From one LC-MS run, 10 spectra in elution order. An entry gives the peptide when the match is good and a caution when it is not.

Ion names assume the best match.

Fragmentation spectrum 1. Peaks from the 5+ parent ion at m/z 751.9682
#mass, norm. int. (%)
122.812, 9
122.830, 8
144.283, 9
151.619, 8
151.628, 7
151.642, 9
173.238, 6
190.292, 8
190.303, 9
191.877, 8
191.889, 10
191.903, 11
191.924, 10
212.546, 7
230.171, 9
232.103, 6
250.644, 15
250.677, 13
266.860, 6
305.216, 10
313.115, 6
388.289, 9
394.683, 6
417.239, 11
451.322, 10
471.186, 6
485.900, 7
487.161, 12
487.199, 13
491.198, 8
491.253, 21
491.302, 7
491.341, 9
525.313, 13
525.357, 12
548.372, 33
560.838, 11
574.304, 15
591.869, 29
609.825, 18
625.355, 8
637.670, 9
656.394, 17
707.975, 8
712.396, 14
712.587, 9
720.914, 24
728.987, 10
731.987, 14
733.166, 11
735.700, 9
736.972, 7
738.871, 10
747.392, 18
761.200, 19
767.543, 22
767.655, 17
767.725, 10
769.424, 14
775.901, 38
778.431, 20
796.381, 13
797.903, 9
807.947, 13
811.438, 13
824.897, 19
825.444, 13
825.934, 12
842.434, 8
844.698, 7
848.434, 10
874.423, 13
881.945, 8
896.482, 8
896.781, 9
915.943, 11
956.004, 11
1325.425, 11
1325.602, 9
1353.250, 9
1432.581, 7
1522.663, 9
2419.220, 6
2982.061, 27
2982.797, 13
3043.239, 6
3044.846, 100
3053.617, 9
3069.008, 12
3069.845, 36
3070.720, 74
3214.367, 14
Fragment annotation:
mz,ion
305.216,cleaved tag
451.322,y1
525.313,b4-H3PO4^2
525.357,y4-H2O^2
548.372,y2
560.838,b5-H3PO4^2
574.304,b4^2
591.869,y5^2
609.825,b5^2
625.355,b6-H3PO4^2
656.394,y6^2
712.396,y7-NH3^2
720.914,y7^2
738.871,b7^2
747.392,b8-H3PO4^2
769.424,y8-H2O^2
775.901,b9-H3PO4^2
778.431,y8^2
796.381,b8^2
824.897,b9^2
825.444,b10-H3PO4^2
874.423,b10^2
915.943,b11-H3PO4^2
956.004,y12-H3PO4^2
Plausible peptides:
#1 (tmtpro)-QK(tmtpro)S(ph)DAEEDGVT(ph)GSQDEEDSK(tmtpro)PK(tmtpro) (prob. 0.65)
#2 (tmtpro)-QK(tmtpro)S(ph)DAEEDGVTGS(ph)QDEEDSK(tmtpro)PK(tmtpro) (prob. 0.35)

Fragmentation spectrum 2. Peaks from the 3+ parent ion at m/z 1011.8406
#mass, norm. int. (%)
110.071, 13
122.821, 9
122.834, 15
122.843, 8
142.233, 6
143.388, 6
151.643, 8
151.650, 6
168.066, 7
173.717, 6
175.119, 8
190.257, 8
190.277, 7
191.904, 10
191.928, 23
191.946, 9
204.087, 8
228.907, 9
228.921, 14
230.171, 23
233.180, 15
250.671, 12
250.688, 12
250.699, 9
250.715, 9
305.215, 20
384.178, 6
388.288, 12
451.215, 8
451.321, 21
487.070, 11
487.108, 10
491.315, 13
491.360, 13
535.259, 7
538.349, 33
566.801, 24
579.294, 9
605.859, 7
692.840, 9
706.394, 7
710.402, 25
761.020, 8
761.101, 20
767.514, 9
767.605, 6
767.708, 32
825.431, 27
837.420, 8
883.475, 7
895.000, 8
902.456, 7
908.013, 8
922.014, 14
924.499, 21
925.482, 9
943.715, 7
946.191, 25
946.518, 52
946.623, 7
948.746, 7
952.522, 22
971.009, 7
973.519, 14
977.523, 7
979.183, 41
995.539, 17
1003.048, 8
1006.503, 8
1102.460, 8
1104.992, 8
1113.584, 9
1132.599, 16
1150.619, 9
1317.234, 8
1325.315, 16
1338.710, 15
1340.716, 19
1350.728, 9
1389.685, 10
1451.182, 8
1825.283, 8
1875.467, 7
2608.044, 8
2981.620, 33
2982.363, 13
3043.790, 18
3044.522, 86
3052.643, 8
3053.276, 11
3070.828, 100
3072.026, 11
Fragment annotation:
mz,ion
110.071,H immonium
305.215,cleaved tag
451.321,y1
538.349,y2
566.801,y8^2
710.402,y4
825.431,y5
924.499,y6
971.009,b12-H3PO4^2
977.523,y7-H2O
979.183,precursor-H3PO4^3
995.539,y7
1132.599,y8
1389.685,b7-H3PO4
Plausible peptides:
#1 (tmtpro)-SAK(tmtpro)S(ph)EES(ph)LTSLHAVDGDSK(tmtpro) (prob. 0.35)
#2 (tmtpro)-S(ph)AK(tmtpro)S(ph)EESLTSLHAVDGDSK(tmtpro) (prob. 0.20)
#3 (tmtpro)-S(ph)AK(tmtpro)SEES(ph)LTSLHAVDGDSK(tmtpro) (prob. 0.15)
#4 (tmtpro)-SAK(tmtpro)S(ph)EESLTS(ph)LHAVDGDSK(tmtpro) (prob. 0.05)

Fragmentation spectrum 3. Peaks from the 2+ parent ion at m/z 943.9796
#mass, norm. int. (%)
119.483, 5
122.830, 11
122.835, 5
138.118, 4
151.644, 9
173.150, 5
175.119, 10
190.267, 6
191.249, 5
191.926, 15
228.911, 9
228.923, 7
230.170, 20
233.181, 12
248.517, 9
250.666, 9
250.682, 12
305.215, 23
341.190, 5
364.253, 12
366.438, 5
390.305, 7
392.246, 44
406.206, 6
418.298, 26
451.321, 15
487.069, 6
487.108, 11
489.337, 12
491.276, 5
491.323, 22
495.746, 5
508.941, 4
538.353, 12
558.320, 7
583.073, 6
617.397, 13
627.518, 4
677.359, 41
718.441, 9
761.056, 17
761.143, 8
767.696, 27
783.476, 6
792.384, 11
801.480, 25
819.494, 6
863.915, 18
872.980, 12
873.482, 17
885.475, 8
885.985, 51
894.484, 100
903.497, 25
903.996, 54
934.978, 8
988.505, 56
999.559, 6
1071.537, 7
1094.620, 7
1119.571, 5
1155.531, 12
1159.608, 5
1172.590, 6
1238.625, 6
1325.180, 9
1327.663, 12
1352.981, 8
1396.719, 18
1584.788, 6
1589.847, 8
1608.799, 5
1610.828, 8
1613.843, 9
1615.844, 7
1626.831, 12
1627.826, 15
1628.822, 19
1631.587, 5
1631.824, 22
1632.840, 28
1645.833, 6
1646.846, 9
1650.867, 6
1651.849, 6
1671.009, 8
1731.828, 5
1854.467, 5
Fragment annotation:
mz,ion
175.119,y1
305.215,cleaved tag
390.305,a1
406.206,y4
418.298,b1
489.337,b2
617.397,b3
677.359,y7
718.441,b4
792.384,y8
801.480,b5-H3PO4
934.978,precursor-H2O^2
988.505,y10
1071.537,y11-H3PO4
1172.590,y12-H3PO4
1608.799,b13-NH3
Plausible peptides:
#1 (tmtpro)-LAQTT(ph)PVDSALGSSR (prob. 0.99)

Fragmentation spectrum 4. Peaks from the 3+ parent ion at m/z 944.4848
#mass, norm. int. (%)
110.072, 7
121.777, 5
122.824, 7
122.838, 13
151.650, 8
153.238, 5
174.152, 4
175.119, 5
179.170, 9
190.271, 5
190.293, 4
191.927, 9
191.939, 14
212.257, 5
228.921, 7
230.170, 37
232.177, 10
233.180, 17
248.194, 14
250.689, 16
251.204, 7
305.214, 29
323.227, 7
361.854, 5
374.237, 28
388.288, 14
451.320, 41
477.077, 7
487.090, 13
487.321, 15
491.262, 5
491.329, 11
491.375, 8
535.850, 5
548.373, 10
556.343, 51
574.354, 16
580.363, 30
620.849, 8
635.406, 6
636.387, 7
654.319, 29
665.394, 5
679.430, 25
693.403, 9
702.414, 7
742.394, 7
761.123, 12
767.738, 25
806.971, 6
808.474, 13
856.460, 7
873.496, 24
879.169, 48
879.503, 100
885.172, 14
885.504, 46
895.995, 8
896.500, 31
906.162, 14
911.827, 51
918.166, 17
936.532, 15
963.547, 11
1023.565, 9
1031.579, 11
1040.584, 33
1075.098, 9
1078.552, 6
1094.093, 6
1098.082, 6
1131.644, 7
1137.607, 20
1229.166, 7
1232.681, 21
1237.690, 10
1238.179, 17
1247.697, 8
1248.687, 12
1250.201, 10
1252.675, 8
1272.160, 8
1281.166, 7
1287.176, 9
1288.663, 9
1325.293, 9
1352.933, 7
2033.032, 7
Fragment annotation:
mz,ion
305.214,cleaved tag
451.320,y1
487.321,b2-H3PO4
580.363,y2
620.849,b6-H3PO4^2
654.319,b3-H3PO4
679.430,y3
742.394,b8-H3PO4^2
808.474,y4
911.827,precursor-H3PO4^3
936.532,y5
963.547,y11^2
1023.565,y6
1031.579,y13-H2O^2
1040.584,y13^2
1075.098,y14-H3PO4^2
1137.607,y7
1232.681,y8-H2O
Plausible peptides:
#1 (tmtpro)-S(ph)LS(ph)PGK(tmtpro)ENINSQEVEK(tmtpro) (prob. 0.99)

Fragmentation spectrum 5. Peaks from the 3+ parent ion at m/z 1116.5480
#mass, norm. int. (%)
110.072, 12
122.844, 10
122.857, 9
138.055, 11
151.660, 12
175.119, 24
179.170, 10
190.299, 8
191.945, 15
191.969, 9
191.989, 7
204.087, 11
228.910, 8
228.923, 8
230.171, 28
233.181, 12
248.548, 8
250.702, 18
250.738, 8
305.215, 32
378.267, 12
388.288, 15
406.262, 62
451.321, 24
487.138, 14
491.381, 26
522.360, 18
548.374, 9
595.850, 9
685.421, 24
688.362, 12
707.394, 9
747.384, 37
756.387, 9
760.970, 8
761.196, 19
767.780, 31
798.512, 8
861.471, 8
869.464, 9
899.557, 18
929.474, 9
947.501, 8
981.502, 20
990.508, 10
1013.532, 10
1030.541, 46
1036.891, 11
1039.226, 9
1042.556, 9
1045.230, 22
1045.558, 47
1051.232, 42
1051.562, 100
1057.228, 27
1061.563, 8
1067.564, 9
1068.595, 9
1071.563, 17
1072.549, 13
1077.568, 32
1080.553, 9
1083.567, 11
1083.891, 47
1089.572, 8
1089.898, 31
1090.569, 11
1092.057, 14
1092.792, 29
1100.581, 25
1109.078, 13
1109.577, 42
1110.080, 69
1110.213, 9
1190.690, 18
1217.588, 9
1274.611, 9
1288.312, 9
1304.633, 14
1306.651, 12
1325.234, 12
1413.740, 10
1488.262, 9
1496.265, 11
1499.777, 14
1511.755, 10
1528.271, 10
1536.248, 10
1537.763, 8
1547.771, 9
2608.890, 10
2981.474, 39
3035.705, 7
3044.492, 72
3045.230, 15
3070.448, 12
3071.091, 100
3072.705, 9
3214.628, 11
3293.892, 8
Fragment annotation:
mz,ion
110.072,H immonium
305.215,cleaved tag
378.267,a1
406.262,b1
451.321,y1
522.360,y2
595.850,y8^2
685.421,y3
707.394,y11-H3PO4^2
747.384,y11-H2O^2
756.387,y11^2
798.512,y4
899.557,y5
1072.549,b7
1083.891,precursor-H3PO4^3
1089.572,y18-H3PO4^2
1190.690,y8
1511.755,y11
Plausible peptides:
#1 (tmtpro)-TSSESIYS(ph)RPGSSIPGS(ph)PGHTIYAK(tmtpro) (prob. 0.20)
#2 (tmtpro)-TSS(ph)ESIYSRPGSSIPGS(ph)PGHTIYAK(tmtpro) (prob. 0.20)
#3 (tmtpro)-TS(ph)SESIYSRPGSSIPGS(ph)PGHTIYAK(tmtpro) (prob. 0.15)
#4 (tmtpro)-TSSES(ph)IYSRPGSSIPGS(ph)PGHTIYAK(tmtpro) (prob. 0.10)

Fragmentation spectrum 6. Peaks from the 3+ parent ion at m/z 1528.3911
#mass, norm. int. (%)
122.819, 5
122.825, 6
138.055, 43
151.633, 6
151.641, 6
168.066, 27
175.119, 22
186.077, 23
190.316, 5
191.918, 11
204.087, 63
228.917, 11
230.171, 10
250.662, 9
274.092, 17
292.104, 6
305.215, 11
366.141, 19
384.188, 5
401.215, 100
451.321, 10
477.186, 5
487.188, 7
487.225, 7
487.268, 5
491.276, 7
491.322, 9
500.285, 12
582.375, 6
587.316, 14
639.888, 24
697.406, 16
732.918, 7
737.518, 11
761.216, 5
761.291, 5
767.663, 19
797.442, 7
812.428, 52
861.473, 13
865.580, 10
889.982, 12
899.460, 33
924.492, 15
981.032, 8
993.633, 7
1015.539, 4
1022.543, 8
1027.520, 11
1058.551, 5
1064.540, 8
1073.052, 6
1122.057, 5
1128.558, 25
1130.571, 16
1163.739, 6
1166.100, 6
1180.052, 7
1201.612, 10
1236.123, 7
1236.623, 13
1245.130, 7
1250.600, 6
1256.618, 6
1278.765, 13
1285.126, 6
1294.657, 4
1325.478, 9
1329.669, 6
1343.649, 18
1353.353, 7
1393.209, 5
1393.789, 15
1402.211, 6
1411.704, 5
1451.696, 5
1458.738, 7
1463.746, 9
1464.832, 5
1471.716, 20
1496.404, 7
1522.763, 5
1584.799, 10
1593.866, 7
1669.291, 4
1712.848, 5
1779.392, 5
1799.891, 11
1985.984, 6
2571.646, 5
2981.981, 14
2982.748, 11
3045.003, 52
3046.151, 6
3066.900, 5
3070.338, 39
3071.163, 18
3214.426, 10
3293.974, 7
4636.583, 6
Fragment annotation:
mz,ion
175.119,y1
305.215,cleaved tag
384.188,y3-NH3
401.215,y3
500.285,y4
582.375,b5^2
587.316,y5
639.888,b6^2
697.406,b7^2
732.918,b8^2
737.518,b1
797.442,b9^2
812.428,y7
861.473,b10^2
865.580,b2
889.982,b11^2
899.460,y8
924.492,b12-H3PO4^2
981.032,b13-H3PO4^2
993.633,b3
1027.520,y9
1064.540,y20^2
1122.057,y21^2
1128.558,y10
1163.739,b5
1250.600,b18-H3PO4^2
1256.618,y11
1278.765,b6
1343.649,y12
1393.789,b7
1464.832,b8
1471.716,y13
1584.799,y14
1593.866,b9
1712.848,y15
1799.891,y16
1985.984,y18
Plausible peptides:
#1 (tmtpro)-K(tmtpro)QQGLDDAEQGS(ph)LS(ph)DDAASVSQIQSQTQSPQSVPER (prob. 0.95)

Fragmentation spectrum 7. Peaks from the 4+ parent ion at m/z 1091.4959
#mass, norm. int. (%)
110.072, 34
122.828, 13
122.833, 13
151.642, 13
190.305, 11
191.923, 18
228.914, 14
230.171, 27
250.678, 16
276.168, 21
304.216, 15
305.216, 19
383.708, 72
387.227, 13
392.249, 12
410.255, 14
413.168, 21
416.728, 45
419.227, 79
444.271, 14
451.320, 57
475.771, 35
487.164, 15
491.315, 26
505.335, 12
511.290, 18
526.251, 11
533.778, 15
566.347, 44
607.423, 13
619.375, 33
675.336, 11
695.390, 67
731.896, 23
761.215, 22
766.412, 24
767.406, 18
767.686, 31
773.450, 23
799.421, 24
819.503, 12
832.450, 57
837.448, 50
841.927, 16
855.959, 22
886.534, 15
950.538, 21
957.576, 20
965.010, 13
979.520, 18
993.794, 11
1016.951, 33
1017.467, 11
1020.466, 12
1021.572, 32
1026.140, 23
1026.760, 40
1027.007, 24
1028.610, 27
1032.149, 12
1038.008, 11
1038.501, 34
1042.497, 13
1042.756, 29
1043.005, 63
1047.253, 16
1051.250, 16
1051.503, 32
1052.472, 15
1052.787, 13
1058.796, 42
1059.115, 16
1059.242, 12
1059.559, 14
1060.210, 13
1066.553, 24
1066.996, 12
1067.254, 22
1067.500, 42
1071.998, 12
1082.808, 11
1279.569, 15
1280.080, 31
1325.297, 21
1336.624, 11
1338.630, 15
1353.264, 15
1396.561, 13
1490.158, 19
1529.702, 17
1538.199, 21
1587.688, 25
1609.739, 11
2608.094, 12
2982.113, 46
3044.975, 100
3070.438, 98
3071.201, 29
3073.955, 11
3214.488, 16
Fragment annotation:
mz,ion
110.072,H immonium
305.216,cleaved tag
392.249,b1
416.728,y4^2
451.320,y1
505.335,b2
533.778,y6^2
566.347,y2
619.375,b3
675.336,y9-NH3^2
695.390,y3
766.412,b4
773.450,b5-CH4SO
832.450,y4
837.448,b5
841.927,y12^2
886.534,b6-CH4SO
950.538,b6
957.576,b7-CH4SO
979.520,y5
1021.572,b7
1028.610,b8-CH4SO
1066.553,y6
1066.996,precursor-H3PO4^4
1067.254,precursor-H3PO4^4 iso1
1067.500,precursor-H3PO4^4 iso2
Plausible peptides:
#1 (tmtpro)-SLNM(ox)AIAAPPPGFRDS(ph)S(ph)DEEDTQSQATSFHEDK(tmtpro) (prob. 0.40)
#2 (tmtpro)-SLNM(ox)AIAAPPPGFRDSS(ph)DEEDTQS(ph)QATSFHEDK(tmtpro) (prob. 0.10)
#3 (tmtpro)-SLNM(ox)AIAAPPPGFRDS(ph)SDEEDTQS(ph)QATSFHEDK(tmtpro) (prob. 0.10)
#4 (tmtpro)-SLNM(ox)AIAAPPPGFRDSS(ph)DEEDT(ph)QSQATSFHEDK(tmtpro) (prob. 0.05)

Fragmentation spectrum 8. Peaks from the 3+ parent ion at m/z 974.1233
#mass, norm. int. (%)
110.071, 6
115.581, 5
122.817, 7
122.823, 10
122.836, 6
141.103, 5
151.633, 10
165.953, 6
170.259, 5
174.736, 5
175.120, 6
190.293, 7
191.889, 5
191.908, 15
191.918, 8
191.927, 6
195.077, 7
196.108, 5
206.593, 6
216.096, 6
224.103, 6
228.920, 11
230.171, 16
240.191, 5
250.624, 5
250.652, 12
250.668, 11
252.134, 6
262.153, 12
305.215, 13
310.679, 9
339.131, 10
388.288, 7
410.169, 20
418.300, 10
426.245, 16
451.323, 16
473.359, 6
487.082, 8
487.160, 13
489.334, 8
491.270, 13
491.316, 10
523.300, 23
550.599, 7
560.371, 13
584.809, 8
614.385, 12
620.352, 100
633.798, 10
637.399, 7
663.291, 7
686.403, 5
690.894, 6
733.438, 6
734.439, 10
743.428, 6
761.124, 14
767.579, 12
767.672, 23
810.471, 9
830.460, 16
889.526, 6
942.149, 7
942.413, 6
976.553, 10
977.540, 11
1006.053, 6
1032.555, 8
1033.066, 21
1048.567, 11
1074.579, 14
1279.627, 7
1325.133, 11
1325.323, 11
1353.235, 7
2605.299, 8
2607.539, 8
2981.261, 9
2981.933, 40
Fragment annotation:
mz,ion
175.120,y1
252.134,internal-PPG
262.153,y5^2
305.215,cleaved tag
310.679,y6^2
418.300,b1
426.245,y4
489.334,b2
523.300,y5
560.371,b3
620.352,y6
733.438,y7
810.471,b5
889.526,y9
976.553,y10
Plausible peptides:
#1 (tmtpro)-LAASYS(ph)SDSENQGSYSGVIPPPPGR (prob. 0.30)
#2 (tmtpro)-LAASYSS(ph)DSENQGSYSGVIPPPPGR (prob. 0.20)
#3 (tmtpro)-LAASYSSDSENQGSY(ph)SGVIPPPPGR (prob. 0.15)
#4 (tmtpro)-LAASYSSDS(ph)ENQGSYSGVIPPPPGR (prob. 0.10)

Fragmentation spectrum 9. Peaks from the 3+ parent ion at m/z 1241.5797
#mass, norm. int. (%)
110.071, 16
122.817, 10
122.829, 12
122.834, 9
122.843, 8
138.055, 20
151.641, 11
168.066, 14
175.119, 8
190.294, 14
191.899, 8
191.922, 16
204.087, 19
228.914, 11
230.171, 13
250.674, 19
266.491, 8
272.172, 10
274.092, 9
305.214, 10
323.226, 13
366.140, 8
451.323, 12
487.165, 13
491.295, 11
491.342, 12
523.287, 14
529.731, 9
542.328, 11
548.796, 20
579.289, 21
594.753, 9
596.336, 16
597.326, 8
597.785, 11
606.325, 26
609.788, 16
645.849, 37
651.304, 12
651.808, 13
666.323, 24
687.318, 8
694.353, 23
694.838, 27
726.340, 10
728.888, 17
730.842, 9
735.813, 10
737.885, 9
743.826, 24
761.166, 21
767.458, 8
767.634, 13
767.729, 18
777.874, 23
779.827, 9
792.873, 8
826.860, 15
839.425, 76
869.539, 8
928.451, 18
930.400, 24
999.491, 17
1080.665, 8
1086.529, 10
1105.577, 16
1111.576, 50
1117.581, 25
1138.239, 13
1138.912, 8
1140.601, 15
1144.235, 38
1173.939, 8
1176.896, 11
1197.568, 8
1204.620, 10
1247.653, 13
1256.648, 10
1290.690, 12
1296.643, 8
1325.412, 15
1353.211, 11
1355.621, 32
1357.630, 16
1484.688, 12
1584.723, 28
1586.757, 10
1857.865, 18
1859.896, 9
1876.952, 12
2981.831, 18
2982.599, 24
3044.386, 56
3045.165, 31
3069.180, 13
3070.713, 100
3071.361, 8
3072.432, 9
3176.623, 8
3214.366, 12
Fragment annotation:
mz,ion
175.119,y1
305.214,cleaved tag
523.287,b2
579.289,y5
606.325,b3-H3PO4
666.323,y6
928.451,y8
930.400,b5
999.491,y9
1086.529,y10
1355.621,y13-CH4SO
1584.723,y15-CH4SO
1857.865,y18-CH4SO
Plausible peptides:
#1 (tmtpro)-AM(ox)T(ph)PEQEETASLLSSVTQGM(ox)ESAYVSPSGYR (prob. 0.90)

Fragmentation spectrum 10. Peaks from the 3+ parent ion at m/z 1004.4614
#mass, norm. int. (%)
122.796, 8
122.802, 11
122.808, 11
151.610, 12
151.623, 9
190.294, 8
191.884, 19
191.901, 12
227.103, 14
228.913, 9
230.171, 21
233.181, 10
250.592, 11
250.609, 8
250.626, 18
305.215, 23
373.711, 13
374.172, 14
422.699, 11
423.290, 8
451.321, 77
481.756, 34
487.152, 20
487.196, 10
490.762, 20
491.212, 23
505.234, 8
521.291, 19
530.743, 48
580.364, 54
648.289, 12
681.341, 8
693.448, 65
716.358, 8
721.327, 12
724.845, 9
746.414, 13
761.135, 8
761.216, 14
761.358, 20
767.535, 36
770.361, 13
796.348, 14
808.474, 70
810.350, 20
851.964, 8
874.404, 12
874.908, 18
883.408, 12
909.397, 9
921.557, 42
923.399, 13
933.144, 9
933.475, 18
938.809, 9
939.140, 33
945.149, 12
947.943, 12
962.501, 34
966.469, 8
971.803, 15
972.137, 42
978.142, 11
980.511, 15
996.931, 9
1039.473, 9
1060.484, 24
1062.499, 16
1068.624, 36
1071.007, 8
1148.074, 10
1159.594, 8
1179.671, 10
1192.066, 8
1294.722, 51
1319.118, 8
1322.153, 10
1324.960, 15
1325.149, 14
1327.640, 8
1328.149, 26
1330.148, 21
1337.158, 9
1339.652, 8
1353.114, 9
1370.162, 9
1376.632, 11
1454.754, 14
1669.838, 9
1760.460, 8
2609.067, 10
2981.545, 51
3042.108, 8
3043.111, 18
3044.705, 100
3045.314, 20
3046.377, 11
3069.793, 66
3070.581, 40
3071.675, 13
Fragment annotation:
mz,ion
305.215,cleaved tag
373.711,b4-H3PO4^2
374.172,internal-PEF
422.699,b4^2
451.321,y1
521.291,b2
530.743,b6-H3PO4^2
580.364,y2
693.448,y3
746.414,b4-H3PO4
808.474,y4
810.350,b11-H3PO4^2
921.557,y5
923.399,b13-H3PO4^2
971.803,precursor-H3PO4^3
972.137,precursor-H3PO4^3 iso1
996.931,b14-H3PO4^2
1060.484,b6-H3PO4
1068.624,y6
1294.722,y8
1454.754,y9
1669.838,y11
Plausible peptides:
#1 (tmtpro)-TDRS(ph)FS(ph)PSSQC(cam)PEFLDLEK(tmtpro) (prob. 0.65)
#2 (tmtpro)-TDRS(ph)FSPS(ph)SQC(cam)PEFLDLEK(tmtpro) (prob. 0.25)
#3 (tmtpro)-TDRS(ph)FSPSS(ph)QC(cam)PEFLDLEK(tmtpro) (prob. 0.10)

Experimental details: The material is from Mus musculus. Experimental condition: material: whole brain; time: postnatal day 21; extract: phosphopeptide immunoaffinity enrichment. The enzyme used for digestion was trypsin. How were the spectra acquired? On Orbitrap Fusion, using HCD.